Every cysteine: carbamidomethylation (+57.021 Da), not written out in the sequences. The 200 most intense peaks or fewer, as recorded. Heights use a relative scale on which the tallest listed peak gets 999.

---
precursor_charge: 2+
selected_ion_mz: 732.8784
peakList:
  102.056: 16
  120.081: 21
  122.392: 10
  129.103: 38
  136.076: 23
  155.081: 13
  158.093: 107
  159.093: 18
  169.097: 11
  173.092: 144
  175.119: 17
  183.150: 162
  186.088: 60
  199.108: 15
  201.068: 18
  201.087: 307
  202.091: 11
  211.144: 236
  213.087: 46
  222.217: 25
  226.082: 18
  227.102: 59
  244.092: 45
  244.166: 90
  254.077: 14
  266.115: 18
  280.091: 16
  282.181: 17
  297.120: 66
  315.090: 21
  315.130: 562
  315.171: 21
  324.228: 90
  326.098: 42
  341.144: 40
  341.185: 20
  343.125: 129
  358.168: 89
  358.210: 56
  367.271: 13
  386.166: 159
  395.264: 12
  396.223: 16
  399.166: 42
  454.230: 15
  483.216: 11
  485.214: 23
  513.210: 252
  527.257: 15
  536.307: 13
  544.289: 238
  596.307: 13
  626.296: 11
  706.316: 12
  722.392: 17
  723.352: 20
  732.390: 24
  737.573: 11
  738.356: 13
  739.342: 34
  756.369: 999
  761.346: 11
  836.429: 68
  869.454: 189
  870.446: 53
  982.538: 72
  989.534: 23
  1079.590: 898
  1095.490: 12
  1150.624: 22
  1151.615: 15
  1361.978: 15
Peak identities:
244.166  y2
358.210  y3
544.289  y4
756.369  y6
869.454  y7
982.538  y8
1079.590  y9
1150.624  y10
201.087  b2
315.130  b3
386.166  b4
483.216  b5
596.307  b6
129.103  y1-H2O
341.185  y3-NH3
527.257  y4-NH3
738.356  y6-H2O
739.342  y6-NH3
297.120  b3-H2O
173.092  a2
158.093  NA-CO internal
169.097  AP internal
183.150  PI-CO internal
186.088  NA internal
211.144  PI internal
213.087  PD internal
226.082  EN-H2O internal
244.092  EN internal
282.181  API internal
324.228  PII internal
395.264  APII internal
396.223  NAPI internal
399.166  PDW internal
513.210  PDWN internal
536.307  PIIPD internal
722.392  PIIPDW internal
102.056  E immonium
159.093  W immonium
202.091  b2 13C
Candidate: AENAPIIPDWNPK
Posterior probability: 99%
Calculated monoisotopic mass: 1463.7409 Da
Precursor mass error: +0.9 ppm
Backbone bonds with an ion: 9 of 12
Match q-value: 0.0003
From protein: Uncharacterized protein (SMACR_01839, A0A8S9A0M4)
Position in protein: 204-216
Observed mass: 1463.742 Da

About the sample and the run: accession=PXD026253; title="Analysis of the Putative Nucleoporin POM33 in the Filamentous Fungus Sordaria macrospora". organism=Sordaria macrospora. Recorded for this sample: material: mycelium; medium: biomalt maize medium (BMM), liquid; time: 3 days growth; extract: anti-TagRFP-T pulldown, in-gel tryptic digest. Digestion: trypsin. The measurements were made on Q Exactive HF. The software merged each recognised isotope cluster into one peak at charge 1.